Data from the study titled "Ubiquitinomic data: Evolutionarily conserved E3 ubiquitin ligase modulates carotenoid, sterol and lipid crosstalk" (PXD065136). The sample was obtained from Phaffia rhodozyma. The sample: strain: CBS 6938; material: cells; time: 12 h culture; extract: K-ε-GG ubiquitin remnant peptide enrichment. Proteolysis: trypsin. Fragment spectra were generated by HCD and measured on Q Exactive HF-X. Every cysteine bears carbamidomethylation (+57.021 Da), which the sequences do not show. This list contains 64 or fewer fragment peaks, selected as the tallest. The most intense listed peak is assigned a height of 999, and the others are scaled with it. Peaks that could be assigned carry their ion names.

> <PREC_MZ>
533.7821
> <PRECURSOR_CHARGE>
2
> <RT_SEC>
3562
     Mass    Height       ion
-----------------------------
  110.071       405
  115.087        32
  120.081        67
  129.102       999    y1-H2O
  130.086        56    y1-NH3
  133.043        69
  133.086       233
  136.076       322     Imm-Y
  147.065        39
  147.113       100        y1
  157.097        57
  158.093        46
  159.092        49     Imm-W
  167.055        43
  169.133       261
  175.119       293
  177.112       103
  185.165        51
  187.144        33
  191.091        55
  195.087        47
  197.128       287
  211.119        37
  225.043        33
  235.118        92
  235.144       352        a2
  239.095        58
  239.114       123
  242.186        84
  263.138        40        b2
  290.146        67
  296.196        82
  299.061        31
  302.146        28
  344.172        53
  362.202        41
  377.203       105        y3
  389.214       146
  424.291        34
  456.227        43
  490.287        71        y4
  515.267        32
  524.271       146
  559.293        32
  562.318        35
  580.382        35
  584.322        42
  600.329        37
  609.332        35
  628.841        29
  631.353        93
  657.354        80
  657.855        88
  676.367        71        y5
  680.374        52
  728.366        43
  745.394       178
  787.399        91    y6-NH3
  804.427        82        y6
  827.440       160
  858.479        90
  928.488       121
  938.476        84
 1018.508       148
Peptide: YVQWITEK
Certainty: 99%
Molecular formula: C51H75N11O14
Precursor mass error: +0.1 ppm
Intensity explained: 34%
Bonds covered: 5 of 7
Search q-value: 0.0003
Protein match: Small ribosomal subunit protein mS41 (A0A0F7SSV7)
Location: 116-123
Protein's organism: Phaffia rhodozyma
Precursor neutral mass: 1065.550 Da